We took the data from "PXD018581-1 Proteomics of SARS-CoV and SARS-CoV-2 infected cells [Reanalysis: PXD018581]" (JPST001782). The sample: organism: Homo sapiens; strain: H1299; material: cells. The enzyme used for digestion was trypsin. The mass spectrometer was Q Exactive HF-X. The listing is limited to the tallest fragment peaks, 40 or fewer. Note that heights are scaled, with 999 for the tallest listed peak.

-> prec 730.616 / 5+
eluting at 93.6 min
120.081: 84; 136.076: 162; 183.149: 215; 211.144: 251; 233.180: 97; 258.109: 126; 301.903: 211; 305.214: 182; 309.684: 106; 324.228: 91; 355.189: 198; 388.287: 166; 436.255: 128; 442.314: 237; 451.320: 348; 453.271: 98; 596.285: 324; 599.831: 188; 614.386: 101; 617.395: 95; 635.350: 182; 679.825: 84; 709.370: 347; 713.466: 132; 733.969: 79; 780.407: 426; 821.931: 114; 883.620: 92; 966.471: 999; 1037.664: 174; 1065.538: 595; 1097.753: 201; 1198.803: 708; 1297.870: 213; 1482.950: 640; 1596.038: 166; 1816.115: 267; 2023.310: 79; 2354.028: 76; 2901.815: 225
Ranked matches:
  (tmtpro)-MC(cam)LAADVPLIESGTAGYLGQVTTIK(tmtpro)K(tmtpro) [high, 99%]
Modifications: a TMTpro tag on the N-terminus, carbamidomethylation on C2, a TMTpro tag on K25 and a TMTpro tag on K26 | Molecular formula: C144[13C]21H277N33[15N]6O47S2 | Monoisotopic mass: 3648.0452 Da | Backbone bonds with an ion: 15 of 25 | Neutral mass: 3648.044 Da | Stretches of unproven order: A5-D6, P8-A15, G16-Y17, T23-I24
Peaks accounted for:
120.081: 84 = ?; 136.076: 162 = immonium Y; 183.149: 215 = PL-CO internal; 211.144: 251 = PL internal; 233.180: 97 = ?; 258.109: 126 = AAD internal; 301.903: 211 = ?; 305.214: 182 = intact tag; 309.684: 106 = ?; 324.228: 91 = PLI internal; 355.189: 198 = ?; 388.287: 166 = ?; 436.255: 128 = b1; 442.314: 237 = y2²⁺; 451.320: 348 = y1; 453.271: 98 = PLIE internal; 596.285: 324 = b2; 599.831: 188 = ?; 614.386: 101 = ?; 617.395: 95 = ?; 635.350: 182 = ?; 679.825: 84 = ?; 709.370: 347 = b3; 713.466: 132 = y7²⁺; 733.969: 79 = ?; 780.407: 426 = b4; 821.931: 114 = ?; 883.620: 92 = y2; 966.471: 999 = b6; 1037.664: 174 = ?; 1065.538: 595 = b7; 1097.753: 201 = y4; 1198.803: 708 = y5; 1297.870: 213 = y6; 1482.950: 640 = y8; 1596.038: 166 = y9; 1816.115: 267 = y11; 2023.310: 79 = ?; 2354.028: 76 = ?; 2901.815: 225 = ?